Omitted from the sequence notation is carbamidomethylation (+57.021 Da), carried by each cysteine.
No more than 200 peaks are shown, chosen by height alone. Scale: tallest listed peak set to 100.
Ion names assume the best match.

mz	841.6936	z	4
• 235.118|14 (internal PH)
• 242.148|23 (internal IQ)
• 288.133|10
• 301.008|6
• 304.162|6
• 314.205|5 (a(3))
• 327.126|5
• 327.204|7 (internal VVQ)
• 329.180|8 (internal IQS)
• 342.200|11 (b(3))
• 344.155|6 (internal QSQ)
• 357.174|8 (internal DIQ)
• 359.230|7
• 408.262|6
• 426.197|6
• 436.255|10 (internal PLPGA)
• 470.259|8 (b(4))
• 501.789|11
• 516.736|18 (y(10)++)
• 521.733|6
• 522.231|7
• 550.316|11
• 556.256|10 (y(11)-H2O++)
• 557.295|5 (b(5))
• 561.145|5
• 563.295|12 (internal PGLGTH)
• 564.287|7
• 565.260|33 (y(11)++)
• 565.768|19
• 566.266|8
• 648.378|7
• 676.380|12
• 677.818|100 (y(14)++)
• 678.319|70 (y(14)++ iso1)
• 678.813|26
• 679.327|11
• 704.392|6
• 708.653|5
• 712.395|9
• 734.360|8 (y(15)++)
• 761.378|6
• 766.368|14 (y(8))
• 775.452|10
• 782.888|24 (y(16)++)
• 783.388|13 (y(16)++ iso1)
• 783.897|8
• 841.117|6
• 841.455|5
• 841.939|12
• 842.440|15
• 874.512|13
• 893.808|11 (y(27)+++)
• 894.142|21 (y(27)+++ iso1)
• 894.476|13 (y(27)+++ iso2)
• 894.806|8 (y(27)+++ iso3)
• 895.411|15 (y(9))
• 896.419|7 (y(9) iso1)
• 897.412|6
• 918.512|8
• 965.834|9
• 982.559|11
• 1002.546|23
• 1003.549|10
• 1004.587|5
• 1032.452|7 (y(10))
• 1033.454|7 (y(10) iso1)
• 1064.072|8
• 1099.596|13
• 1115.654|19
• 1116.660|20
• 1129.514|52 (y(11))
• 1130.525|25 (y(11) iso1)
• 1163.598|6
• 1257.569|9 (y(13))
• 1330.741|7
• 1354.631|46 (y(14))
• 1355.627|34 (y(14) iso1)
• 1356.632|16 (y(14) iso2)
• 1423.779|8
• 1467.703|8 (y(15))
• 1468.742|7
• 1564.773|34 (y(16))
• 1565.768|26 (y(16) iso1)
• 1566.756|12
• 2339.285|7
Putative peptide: LDIQSQPGLGTHIVVQIPLPGAPHESSTSAASR
P(correct): 90%
Molecular formula: C146H239N43O48; Mass error: -3.9 ppm; Backbone bonds with an ion: 12 of 32; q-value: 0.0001; Organism: Nitrospira moscoviensis; Stretches of unproven order: L1-I3, P7-I17, G21-A22, S26-R33

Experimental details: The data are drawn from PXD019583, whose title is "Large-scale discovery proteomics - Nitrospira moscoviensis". The specimen is from Nitrospira moscoviensis. Proteins were proteolysed with trypsin. MS used: Q Exactive.